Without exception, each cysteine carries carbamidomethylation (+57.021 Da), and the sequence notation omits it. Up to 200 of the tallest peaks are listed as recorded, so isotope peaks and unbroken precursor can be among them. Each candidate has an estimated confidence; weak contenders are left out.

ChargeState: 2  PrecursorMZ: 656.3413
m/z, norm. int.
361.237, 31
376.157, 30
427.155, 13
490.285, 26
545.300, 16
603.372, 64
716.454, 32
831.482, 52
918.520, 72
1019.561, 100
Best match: EYTSDILETLK
Conf.: almost certain, 99%
Modifications: none; Elemental formula: C58H94N12O22; Theoretical neutral mass: 1310.6606 Da; Mass error: +5.7 ppm; Neutral mass: 1310.668 Da; Order taken from the database: E1-Y2, T9-K11
Ion assignments:
mz,ion
361.24,y3
376.16,b3-H2O
490.29,y4
603.37,y5
716.45,y6
831.48,y7
918.52,y8
1019.56,y9

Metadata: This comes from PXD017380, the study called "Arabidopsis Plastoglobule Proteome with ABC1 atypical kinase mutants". The sample analysed here came from Arabidopsis thaliana. Sample conditions: strain: Col-0; time: 2.5 weeks growth; medium: soil, 16 hour photoperiod. Proteins were digested with trypsin. Instrument of acquisition: Q Exactive.